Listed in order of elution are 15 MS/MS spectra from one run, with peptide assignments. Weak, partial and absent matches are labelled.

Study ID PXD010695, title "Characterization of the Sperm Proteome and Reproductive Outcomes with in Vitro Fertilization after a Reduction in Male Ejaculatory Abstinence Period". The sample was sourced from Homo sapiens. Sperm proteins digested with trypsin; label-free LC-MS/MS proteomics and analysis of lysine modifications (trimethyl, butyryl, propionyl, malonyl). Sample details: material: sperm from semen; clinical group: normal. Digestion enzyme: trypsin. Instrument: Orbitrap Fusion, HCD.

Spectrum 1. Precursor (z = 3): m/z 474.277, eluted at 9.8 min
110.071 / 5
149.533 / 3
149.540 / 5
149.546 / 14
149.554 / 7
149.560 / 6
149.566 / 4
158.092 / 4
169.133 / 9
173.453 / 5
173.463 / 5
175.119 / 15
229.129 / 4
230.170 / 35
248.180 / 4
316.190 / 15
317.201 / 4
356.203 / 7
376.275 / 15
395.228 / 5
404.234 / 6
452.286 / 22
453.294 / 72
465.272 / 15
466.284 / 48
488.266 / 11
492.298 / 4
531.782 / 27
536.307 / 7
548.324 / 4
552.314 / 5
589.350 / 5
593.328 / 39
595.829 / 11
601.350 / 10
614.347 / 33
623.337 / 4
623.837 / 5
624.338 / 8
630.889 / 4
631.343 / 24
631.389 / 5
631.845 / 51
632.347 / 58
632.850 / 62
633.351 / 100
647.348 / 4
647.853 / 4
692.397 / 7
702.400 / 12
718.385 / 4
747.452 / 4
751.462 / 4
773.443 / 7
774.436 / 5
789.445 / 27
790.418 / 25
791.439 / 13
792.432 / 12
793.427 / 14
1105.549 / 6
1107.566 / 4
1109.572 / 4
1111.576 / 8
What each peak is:
m/z 376.275: y1
m/z 536.307: y2
m/z 593.328: y3
m/z 692.397: y4
m/z 789.445: y5
m/z 395.228: y5++
m/z 552.314: y8++
m/z 317.201: b1
m/z 404.234: b2
m/z 316.190: b4++
m/z 614.347: b4-NH3
m/z 356.203: b5-NH3++
m/z 230.170: tag ion
Plausible peptides:
1. [TMT6plex]-SSARPVGC[Carbamidomethyl]K[TMT6plex] as its M+1 isotope - 99%
Share of listed intensity explained: 21%
Bond coverage: 7 of 8
Taxon: Homo sapiens

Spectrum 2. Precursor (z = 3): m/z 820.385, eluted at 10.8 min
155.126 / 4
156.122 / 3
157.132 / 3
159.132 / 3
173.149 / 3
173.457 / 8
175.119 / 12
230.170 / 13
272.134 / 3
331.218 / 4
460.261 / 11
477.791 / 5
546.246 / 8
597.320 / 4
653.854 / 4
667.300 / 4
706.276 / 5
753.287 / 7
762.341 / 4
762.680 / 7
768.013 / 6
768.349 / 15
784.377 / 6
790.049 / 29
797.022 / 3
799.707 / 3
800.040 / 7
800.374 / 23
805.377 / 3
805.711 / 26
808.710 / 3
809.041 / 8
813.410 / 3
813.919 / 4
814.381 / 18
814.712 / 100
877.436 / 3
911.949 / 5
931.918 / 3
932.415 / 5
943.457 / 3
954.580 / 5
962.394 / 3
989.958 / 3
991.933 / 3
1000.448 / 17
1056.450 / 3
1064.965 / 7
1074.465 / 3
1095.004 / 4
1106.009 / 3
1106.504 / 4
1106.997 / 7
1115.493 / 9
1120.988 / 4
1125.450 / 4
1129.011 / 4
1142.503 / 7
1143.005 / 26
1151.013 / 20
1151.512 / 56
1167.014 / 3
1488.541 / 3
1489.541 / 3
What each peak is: none made
Plausible peptides: no reliable match

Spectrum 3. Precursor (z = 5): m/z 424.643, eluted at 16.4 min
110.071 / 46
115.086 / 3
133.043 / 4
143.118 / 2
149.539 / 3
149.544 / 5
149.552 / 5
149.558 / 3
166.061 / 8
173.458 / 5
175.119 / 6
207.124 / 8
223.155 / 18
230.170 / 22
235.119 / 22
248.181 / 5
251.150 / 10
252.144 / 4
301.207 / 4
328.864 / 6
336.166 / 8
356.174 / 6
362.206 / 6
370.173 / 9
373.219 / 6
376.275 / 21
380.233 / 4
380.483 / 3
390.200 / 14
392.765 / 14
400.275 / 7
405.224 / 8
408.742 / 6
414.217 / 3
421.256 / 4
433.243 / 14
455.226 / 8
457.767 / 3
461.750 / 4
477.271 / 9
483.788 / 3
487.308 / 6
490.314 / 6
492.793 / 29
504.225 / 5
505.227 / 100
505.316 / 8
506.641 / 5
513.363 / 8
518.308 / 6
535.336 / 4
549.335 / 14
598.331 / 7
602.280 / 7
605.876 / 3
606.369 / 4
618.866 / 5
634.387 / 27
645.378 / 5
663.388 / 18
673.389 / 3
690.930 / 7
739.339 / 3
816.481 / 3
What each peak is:
m/z 376.275: y1
m/z 505.316: y2
m/z 606.369: y3
m/z 663.388: y4
m/z 492.793: y6++
m/z 328.864: y6+++
m/z 549.335: y7++
m/z 605.876: y8++
m/z 634.387: y9++
m/z 690.930: y10++
m/z 506.641: y11+++
m/z 390.200: b1
m/z 505.227: b2
m/z 602.280: b3
m/z 739.339: b4
m/z 370.173: b4++
m/z 455.226: b6++
m/z 487.308: y2-H2O
m/z 645.378: y4-H2O
m/z 483.788: y6-H2O++
m/z 362.206: a1
m/z 207.124: int. PH-CO
m/z 223.155: int. HI-CO
m/z 235.119: int. PH
m/z 251.150: int. HI
m/z 405.224: int. PHIG
m/z 421.256: int. HIGL
m/z 518.308: int. PHIGL
m/z 110.071: immonium H
m/z 133.043: immonium C(cam)
m/z 230.170: tag ion
Plausible peptides:
1. [TMT6plex]-C[Carbamidomethyl]DPHIGLLHR[Dimethyl]GTEK[TMT6plex] - 85%
Share of listed intensity explained: 72%
Bond coverage: 12 of 13
Taxon: Homo sapiens

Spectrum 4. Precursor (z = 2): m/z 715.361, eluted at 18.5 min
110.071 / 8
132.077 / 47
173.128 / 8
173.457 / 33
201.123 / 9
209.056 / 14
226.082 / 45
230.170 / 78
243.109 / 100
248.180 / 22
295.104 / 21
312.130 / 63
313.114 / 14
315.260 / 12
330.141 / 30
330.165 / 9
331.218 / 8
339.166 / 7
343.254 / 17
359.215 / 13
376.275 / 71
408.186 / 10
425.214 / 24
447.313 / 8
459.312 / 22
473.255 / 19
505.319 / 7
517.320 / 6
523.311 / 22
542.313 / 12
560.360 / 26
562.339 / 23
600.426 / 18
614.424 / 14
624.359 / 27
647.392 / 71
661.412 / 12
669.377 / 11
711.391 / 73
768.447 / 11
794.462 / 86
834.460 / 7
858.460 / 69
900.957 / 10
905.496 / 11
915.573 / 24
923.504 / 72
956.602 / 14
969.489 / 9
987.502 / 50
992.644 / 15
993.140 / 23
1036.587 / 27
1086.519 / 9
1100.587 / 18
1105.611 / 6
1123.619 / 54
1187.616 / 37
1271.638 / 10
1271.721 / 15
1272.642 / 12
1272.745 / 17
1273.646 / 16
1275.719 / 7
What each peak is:
m/z 376.275: y1
m/z 523.311: y2
m/z 624.359: y3
m/z 711.391: y4
m/z 858.460: y5
m/z 987.502: y6
m/z 1100.587: y7
m/z 1187.616: y8
m/z 243.109: b2
m/z 330.141: b3
m/z 459.312: y2-CH4SO
m/z 560.360: y3-CH4SO
m/z 647.392: y4-CH4SO
m/z 794.462: y5-CH4SO
m/z 923.504: y6-CH4SO
m/z 969.489: y6-H2O
m/z 1036.587: y7-CH4SO
m/z 1123.619: y8-CH4SO
m/z 226.082: b2-NH3
m/z 312.130: b3-H2O
m/z 313.114: b3-NH3
m/z 425.214: b4-H2O
m/z 330.165: int. SLE
m/z 230.170: tag ion
Plausible peptides:
1. NQSLEFSTM[Oxidation]K[TMT6plex] - 99%
Share of listed intensity explained: 66%
Bond coverage: 8 of 9
Taxon: Homo sapiens

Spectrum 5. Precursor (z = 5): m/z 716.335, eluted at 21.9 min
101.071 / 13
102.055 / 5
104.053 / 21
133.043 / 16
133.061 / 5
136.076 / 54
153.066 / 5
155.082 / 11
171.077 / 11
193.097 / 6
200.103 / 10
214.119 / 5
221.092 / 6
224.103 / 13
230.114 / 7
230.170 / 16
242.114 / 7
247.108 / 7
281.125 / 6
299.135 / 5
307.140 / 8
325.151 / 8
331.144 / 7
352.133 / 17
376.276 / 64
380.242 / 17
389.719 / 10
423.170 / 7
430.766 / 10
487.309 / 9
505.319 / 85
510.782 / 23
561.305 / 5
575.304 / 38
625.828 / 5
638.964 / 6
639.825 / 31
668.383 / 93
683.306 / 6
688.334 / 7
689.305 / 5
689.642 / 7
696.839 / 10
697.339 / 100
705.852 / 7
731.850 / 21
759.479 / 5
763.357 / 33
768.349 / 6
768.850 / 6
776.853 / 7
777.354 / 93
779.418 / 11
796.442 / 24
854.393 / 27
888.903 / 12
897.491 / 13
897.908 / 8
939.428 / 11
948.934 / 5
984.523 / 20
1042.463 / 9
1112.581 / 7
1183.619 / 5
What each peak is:
m/z 376.276: y1
m/z 505.319: y2
m/z 668.383: y3
m/z 796.442: y4
m/z 897.491: y5
m/z 984.523: y6
m/z 1112.581: y7
m/z 1183.619: y8
m/z 759.479: b3
m/z 380.242: b3++
m/z 430.766: b4++
m/z 510.782: b5++
m/z 575.304: b6++
m/z 639.825: b7++
m/z 697.339: b8++
m/z 777.354: b9++
m/z 854.393: b11++
m/z 897.908: b12++
m/z 1042.463: b15++
m/z 487.309: y2-H2O
m/z 779.418: y4-NH3
m/z 389.719: y4-H2O++
m/z 688.334: b8-H2O++
m/z 768.349: b9-H2O++
m/z 888.903: b12-H2O++
m/z 939.428: b13-H2O++
m/z 155.082: int. PG
m/z 193.097: int. GY-CO
m/z 200.103: int. AQ
m/z 221.092: int. GY
m/z 224.103: int. PGS-H2O
m/z 230.114: int. TQ
m/z 242.114: int. PGS
m/z 352.133: int. MGY
m/z 101.071: immonium Q
m/z 102.055: immonium E
m/z 104.053: immonium M
m/z 133.043: immonium C(cam)
m/z 136.076: immonium Y
m/z 230.170: tag ion
m/z 768.850: b9-H2O++ M+1
Plausible peptides:
1. [TMT6plex]-GK[TMT6plex]DTC[Carbamidomethyl]EEDC[Carbamidomethyl]PGSTMGYM[Oxidation]AQSTQYEK[TMT6plex] as its M+1 isotope - 80%
2. [TMT6plex]-GK[TMT6plex]DTC[Carbamidomethyl]EEDC[Carbamidomethyl]PGSTM[Oxidation]GYMAQSTQYEK[TMT6plex] as its M+1 isotope - 10%
The fragments leave the site open.
Taxon: Homo sapiens

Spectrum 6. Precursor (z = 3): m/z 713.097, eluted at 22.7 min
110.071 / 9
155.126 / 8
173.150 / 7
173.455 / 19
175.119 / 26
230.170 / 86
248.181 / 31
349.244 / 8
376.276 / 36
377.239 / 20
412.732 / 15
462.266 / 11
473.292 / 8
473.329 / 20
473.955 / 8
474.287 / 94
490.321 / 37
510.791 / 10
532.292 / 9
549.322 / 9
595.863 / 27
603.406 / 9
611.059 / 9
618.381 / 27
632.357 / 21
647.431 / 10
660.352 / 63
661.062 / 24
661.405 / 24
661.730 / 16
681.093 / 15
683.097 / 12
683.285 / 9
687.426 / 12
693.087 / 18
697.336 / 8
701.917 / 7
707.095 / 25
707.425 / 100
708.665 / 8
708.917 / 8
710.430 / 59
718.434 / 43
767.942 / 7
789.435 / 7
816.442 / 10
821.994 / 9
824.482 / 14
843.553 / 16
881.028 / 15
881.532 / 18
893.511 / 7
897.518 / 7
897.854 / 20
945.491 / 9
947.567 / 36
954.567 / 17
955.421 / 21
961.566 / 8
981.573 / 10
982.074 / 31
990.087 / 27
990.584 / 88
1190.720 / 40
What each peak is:
m/z 175.119: y1
m/z 947.567: y6
m/z 474.287: y6++
m/z 710.430: y8++
m/z 767.942: y9++
m/z 824.482: y10++
m/z 881.028: y11++
m/z 377.239: b1
m/z 490.321: b2
m/z 603.406: b3
m/z 718.434: b4
m/z 1190.720: b6
m/z 595.863: b6++
m/z 701.917: y8-NH3++
m/z 349.244: a1
m/z 707.095: p-H2O+++
m/z 707.425: p-NH3+++
m/z 473.292: int. DK[TMT6plex]
m/z 230.170: tag ion
m/z 881.532: y11++ M+1
Plausible peptides:
1. [TMT6plex]-FLIDK[TMT6plex]N[Deamidated]GC[Carbamidomethyl]VVK[TMT6plex]R - 99%
Share of listed intensity explained: 47%
Bond coverage: 6 of 11
Taxon: Homo sapiens

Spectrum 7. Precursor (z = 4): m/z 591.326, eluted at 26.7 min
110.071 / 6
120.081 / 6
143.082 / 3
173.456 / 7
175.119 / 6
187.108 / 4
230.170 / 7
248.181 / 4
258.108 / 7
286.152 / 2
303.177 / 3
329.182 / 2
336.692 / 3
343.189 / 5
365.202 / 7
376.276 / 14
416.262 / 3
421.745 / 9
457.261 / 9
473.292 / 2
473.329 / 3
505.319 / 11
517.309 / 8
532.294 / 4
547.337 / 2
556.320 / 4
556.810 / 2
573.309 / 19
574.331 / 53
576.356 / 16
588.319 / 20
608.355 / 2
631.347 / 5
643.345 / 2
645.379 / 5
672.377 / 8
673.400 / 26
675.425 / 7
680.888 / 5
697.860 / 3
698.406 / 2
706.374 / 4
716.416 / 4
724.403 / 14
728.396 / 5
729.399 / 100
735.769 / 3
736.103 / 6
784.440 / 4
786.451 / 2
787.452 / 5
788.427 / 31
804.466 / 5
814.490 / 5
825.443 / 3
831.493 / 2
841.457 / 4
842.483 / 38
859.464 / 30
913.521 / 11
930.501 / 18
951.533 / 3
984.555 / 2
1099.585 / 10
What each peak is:
m/z 376.276: y1
m/z 505.319: y2
m/z 576.356: y3
m/z 675.425: y4
m/z 804.466: y5
m/z 951.533: y6
m/z 473.292: b2
m/z 588.319: b3
m/z 343.189: b4++
m/z 784.440: b5
m/z 556.810: b8++
m/z 706.374: b11++
m/z 786.451: y5-H2O
m/z 286.152: b3-NH3++
m/z 697.860: b11-NH3++
m/z 120.081: immonium F
m/z 230.170: tag ion
Plausible peptides:
1. K[TMT6plex]DDPVTNLNNAFEVAEK[TMT6plex] - 65%
2. [TMT6plex]-KDDPVTNLNNAFEVAEK[TMT6plex] - 25%
The fragments leave the site open.
Taxon: Homo sapiens

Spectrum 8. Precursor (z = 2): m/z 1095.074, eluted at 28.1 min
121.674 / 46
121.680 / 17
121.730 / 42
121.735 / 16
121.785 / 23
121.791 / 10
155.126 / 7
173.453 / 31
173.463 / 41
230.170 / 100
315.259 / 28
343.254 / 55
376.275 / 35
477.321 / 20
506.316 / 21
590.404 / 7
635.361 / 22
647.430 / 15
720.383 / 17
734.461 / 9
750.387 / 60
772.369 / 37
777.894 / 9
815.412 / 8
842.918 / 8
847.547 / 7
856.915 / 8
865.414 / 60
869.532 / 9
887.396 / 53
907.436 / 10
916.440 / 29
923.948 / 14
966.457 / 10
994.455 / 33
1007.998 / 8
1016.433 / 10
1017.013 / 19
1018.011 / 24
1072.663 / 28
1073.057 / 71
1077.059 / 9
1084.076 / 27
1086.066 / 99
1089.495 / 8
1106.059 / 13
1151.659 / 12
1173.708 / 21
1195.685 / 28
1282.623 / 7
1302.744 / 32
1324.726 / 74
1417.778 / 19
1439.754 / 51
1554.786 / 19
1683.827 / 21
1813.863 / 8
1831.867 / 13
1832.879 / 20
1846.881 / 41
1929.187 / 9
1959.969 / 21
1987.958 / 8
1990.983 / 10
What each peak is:
m/z 376.275: y1
m/z 477.321: y2
m/z 590.404: y3
m/z 647.430: y4
m/z 734.461: y5
m/z 847.547: y6
m/z 1072.663: y9
m/z 1173.708: y10
m/z 1324.726: y11
m/z 1439.754: y12
m/z 720.383: y12++
m/z 1554.786: y13
m/z 777.894: y13++
m/z 1683.827: y14
m/z 1846.881: y15
m/z 923.948: y15++
m/z 343.254: b1
m/z 506.316: b2
m/z 635.361: b3
m/z 750.387: b4
m/z 865.414: b5
m/z 1016.433: b6
m/z 1813.863: b15
m/z 315.259: a1
m/z 1086.066: p-H2O++
m/z 230.170: tag ion
Plausible peptides:
1. [TMT6plex]-LYEDDETPGALSGLTK[TMT6plex] plus a sodium ion in place of a proton (+21.982 Da), site not determined - 90%
Taxon: Homo sapiens

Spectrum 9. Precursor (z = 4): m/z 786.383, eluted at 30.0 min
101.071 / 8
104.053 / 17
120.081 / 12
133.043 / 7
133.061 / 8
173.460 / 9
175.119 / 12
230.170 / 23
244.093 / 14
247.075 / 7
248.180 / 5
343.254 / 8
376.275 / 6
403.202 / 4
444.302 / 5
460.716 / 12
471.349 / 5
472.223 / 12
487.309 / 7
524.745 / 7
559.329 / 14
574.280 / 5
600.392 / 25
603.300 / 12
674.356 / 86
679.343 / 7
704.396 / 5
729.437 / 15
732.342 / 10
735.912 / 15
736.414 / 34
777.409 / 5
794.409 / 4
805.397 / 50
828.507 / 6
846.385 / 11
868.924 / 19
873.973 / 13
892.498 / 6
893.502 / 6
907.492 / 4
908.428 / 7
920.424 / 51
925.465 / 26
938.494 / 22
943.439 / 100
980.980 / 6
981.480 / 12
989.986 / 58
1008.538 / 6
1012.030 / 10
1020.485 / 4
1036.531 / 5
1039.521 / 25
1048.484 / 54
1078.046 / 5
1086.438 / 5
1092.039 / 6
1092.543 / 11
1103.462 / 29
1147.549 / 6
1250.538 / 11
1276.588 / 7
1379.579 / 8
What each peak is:
m/z 175.119: y1
m/z 603.300: y4
m/z 732.342: y5
m/z 846.385: y6
m/z 943.439: y7
m/z 472.223: y7++
m/z 1103.462: y8
m/z 1250.538: y9
m/z 1379.579: y10
m/z 868.924: y11++
m/z 925.465: y12++
m/z 989.986: y13++
m/z 1039.521: y14++
m/z 343.254: b1
m/z 444.302: b2
m/z 559.329: b3
m/z 674.356: b4
m/z 1086.438: y8-NH3
m/z 980.980: y13-H2O++
m/z 981.480: y13-NH3++
m/z 244.093: int. DQ
m/z 471.349: int. LK[TMT6plex]
m/z 487.309: int. K[TMT6plex]E
m/z 600.392: int. ELK[TMT6plex]
m/z 729.437: int. ELK[TMT6plex]E
m/z 794.409: int. K[TMT6plex]EFC[Carbamidomethyl]
m/z 101.071: immonium Q
m/z 104.053: immonium M
m/z 120.081: immonium F
m/z 133.043: immonium C(cam)
m/z 230.170: tag ion
Plausible peptides:
1. [TMT6plex]-ITDDM[Oxidation]DQVELK[TMT6plex]EFC[Carbamidomethyl]PNEQNWR as its M+1 isotope - 98%
Share of listed intensity explained: 60%
Bond coverage: 16 of 20
Taxon: Homo sapiens

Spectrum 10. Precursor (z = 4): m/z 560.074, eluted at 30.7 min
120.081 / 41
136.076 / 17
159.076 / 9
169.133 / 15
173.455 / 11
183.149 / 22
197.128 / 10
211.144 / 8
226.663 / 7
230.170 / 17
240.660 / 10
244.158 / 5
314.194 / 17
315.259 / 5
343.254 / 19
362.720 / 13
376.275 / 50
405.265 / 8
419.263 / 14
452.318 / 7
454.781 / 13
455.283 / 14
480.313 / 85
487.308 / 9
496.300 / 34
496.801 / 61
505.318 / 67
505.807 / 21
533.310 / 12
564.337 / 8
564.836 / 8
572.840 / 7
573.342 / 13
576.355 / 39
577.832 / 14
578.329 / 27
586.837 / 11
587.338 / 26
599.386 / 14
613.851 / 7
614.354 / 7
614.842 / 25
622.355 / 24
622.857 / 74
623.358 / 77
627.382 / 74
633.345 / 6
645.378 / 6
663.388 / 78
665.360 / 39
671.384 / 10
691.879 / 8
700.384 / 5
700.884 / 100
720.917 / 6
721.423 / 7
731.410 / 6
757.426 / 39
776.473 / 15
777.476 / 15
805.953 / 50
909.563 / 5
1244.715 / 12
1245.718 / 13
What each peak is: none made
Plausible peptides: no reliable match

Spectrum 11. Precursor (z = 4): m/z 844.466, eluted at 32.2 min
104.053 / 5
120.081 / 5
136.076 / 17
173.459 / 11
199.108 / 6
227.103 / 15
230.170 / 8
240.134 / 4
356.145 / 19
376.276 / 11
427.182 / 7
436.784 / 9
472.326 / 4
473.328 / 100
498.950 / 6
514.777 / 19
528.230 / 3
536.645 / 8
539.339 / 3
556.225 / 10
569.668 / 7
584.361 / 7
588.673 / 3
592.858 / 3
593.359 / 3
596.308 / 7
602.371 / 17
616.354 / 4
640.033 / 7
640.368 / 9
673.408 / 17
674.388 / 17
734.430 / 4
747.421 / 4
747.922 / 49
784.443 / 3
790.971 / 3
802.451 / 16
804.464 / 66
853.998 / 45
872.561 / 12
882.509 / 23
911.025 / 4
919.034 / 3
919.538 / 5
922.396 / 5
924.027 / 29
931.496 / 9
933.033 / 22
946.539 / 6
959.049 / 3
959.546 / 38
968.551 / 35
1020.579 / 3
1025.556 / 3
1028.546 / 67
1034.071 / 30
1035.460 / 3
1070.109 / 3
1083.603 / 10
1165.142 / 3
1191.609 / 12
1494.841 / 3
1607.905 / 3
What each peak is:
m/z 376.276: y1
m/z 473.328: y2
m/z 602.371: y3
m/z 673.408: y4
m/z 802.451: y5
m/z 931.496: y6
m/z 1028.546: y7
m/z 514.777: y7++
m/z 1191.609: y8
m/z 596.308: y8++
m/z 872.561: b4
m/z 436.784: b4++
m/z 592.858: b7++
m/z 674.388: b8++
m/z 1494.841: b9
m/z 747.922: b9++
m/z 804.464: b10++
m/z 853.998: b11++
m/z 882.509: b12++
m/z 933.033: b13++
m/z 968.551: b14++
m/z 584.361: y3-H2O
m/z 784.443: y5-H2O
m/z 924.027: b13-H2O++
m/z 959.546: b14-H2O++
m/z 199.108: int. PE-CO
m/z 227.103: int. PE
m/z 356.145: int. PEE
m/z 427.182: int. PEEA
m/z 556.225: int. PEEAE
m/z 104.053: immonium M
m/z 120.081: immonium F
m/z 136.076: immonium Y
m/z 230.170: tag ion
m/z 593.359: b7++ M+1
Plausible peptides:
1. [TMT6plex]-LGK[TMT6plex]DPNTYFIVGTAM[Oxidation]VYPEEAEPK[TMT6plex] as its M+2 isotope - 90%
Share of listed intensity explained: 82%
Bond coverage: 17 of 23
Taxon: Homo sapiens

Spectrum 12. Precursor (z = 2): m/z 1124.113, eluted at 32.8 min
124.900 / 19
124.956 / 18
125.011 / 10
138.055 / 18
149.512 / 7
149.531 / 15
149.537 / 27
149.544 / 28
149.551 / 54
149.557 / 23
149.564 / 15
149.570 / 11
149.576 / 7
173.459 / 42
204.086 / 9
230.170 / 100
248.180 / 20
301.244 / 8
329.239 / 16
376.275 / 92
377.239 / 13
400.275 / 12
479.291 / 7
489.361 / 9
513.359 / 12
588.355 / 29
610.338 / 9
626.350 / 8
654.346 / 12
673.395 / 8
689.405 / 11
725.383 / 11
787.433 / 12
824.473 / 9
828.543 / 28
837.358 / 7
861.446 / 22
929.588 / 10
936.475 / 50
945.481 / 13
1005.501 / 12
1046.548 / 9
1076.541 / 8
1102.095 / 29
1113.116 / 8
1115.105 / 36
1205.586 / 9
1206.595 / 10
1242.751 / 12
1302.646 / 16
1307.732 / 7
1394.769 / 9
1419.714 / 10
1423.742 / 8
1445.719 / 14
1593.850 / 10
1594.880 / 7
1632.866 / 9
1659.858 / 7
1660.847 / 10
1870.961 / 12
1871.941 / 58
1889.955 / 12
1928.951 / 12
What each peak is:
m/z 376.275: y1
m/z 588.355: y3
m/z 689.405: y4
m/z 1307.732: y10
m/z 1394.769: y11
m/z 1593.850: y13
m/z 1870.961: y16
m/z 377.239: b1
m/z 654.346: b4
m/z 725.383: b5
m/z 1445.719: b12
m/z 1659.858: b14
m/z 1871.941: b16
m/z 936.475: y6-NH3
m/z 626.350: a4
m/z 1115.105: p-H2O++
m/z 230.170: tag ion
m/z 1660.847: b14 M+1
Plausible peptides:
1. [TMT6plex]-FGGYAQSGLLAEITPDK[TMT6plex] with a sodium ion in place of a proton (+21.982 Da); the site is not settled - 90%
Taxon: Escherichia coli

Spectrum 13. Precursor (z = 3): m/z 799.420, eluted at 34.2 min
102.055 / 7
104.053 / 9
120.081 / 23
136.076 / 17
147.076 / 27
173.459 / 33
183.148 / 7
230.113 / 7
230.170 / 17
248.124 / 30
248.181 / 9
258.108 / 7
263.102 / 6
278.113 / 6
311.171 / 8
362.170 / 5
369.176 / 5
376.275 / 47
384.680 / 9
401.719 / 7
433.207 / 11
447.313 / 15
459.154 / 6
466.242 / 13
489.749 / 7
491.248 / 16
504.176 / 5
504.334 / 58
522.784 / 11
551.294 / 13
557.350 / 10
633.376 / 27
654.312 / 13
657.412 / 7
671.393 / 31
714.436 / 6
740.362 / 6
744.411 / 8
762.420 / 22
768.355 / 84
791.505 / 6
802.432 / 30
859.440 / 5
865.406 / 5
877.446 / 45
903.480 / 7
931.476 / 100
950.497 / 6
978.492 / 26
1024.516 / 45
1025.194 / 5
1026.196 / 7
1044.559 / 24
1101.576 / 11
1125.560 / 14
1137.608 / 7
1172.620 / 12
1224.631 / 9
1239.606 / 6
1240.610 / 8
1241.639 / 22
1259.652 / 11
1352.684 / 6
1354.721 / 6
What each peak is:
m/z 376.275: y1
m/z 447.313: y2
m/z 504.334: y3
m/z 633.376: y4
m/z 762.420: y5
m/z 877.446: y6
m/z 1024.516: y7
m/z 1137.608: y8
m/z 1224.631: y9
m/z 1352.684: y11
m/z 557.350: b3
m/z 671.393: b4
m/z 802.432: b5
m/z 931.476: b6
m/z 1044.559: b7
m/z 1101.576: b8
m/z 1172.620: b9
m/z 1259.652: b10
m/z 744.411: y5-H2O
m/z 859.440: y6-H2O
m/z 1241.639: b10-H2O
m/z 1354.721: b11-H2O
m/z 903.480: a6
m/z 258.108: int. EGA
m/z 263.102: int. FD
m/z 102.055: immonium E
m/z 104.053: immonium M
m/z 120.081: immonium F
m/z 230.170: tag ion
Plausible peptides:
1. [TMT6plex]-VLN[Deamidated]NMEIGASLFDEEGAK[TMT6plex] - 95%
Share of listed intensity explained: 58%
Bond coverage: 15 of 17
Taxon: Homo sapiens

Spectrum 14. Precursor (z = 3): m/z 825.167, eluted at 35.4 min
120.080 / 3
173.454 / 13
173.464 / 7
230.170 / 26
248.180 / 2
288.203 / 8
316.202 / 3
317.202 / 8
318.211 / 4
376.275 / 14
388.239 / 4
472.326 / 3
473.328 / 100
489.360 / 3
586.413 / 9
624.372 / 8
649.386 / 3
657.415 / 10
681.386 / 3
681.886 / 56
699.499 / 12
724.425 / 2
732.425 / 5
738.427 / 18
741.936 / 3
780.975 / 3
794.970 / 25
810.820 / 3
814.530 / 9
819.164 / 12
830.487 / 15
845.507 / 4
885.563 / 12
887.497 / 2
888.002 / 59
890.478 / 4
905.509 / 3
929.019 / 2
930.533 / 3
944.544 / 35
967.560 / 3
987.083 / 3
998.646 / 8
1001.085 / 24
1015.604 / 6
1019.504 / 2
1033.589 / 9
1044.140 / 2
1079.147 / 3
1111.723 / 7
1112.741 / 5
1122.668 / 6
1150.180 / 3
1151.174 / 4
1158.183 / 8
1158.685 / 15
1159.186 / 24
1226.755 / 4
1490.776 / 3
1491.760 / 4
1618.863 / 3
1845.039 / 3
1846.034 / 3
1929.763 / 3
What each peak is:
m/z 376.275: y1
m/z 473.328: y2
m/z 586.413: y3
m/z 699.499: y4
m/z 814.530: y5
m/z 885.563: y6
m/z 998.646: y7
m/z 1111.723: y8
m/z 1226.755: y9
m/z 1079.147: y16++
m/z 317.202: b1
m/z 388.239: b2
m/z 890.478: b7
m/z 624.372: b8++
m/z 681.886: b9++
m/z 738.427: b10++
m/z 794.970: b11++
m/z 830.487: b12++
m/z 888.002: b13++
m/z 944.544: b14++
m/z 1001.085: b15++
m/z 819.164: p-H2O+++
m/z 230.170: tag ion
Plausible peptides:
1. [TMT6plex]-SASSTNLK[TMT6plex]DILADLIPK[TMT6plex] - 99%
Share of listed intensity explained: 70%
Bond coverage: 12 of 16
Taxon: Homo sapiens
Cleavage: one end was not made by the enzyme

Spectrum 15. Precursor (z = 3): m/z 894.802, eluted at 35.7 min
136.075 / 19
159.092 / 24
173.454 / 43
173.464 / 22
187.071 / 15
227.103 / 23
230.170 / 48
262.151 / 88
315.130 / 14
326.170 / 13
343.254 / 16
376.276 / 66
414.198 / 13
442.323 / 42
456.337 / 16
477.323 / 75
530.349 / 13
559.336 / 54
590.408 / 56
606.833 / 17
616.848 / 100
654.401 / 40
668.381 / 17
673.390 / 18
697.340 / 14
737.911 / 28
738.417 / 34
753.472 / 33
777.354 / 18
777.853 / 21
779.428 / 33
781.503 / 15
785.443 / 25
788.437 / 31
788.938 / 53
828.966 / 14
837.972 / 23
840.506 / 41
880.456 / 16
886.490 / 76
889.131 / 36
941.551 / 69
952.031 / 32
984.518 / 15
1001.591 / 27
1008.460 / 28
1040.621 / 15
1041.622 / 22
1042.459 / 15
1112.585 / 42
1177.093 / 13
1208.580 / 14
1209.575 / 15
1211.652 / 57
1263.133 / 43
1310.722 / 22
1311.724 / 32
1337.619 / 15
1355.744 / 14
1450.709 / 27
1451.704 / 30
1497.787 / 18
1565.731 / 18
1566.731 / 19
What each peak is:
m/z 262.151: y2
m/z 1008.460: y8
m/z 1208.580: y10
m/z 1337.619: y11
m/z 1450.709: y12
m/z 1565.731: y13
m/z 559.336: b6++
m/z 616.848: b7++
m/z 673.390: b8++
m/z 737.911: b9++
m/z 788.437: b10++
m/z 837.972: b11++
m/z 779.428: b10-H2O++
m/z 828.966: b11-H2O++
m/z 889.131: p-NH3+++
m/z 230.170: tag ion
m/z 738.417: b9++ M+1
m/z 788.938: b10++ M+1
m/z 1209.575: y10 M+1
m/z 1451.704: y12 M+1
m/z 1566.731: y13 M+1
Plausible peptides:
1. [TMT6plex]-TSNK[TMT6plex]IDDIETVINMLC[Carbamidomethyl]N[Deamidated]SR - 55%
2. [TMT6plex]-TSNK[TMT6plex]IDDIETVIN[Deamidated]MLC[Carbamidomethyl]NSR - 25%
The fragments leave the site open.
Taxon: Homo sapiens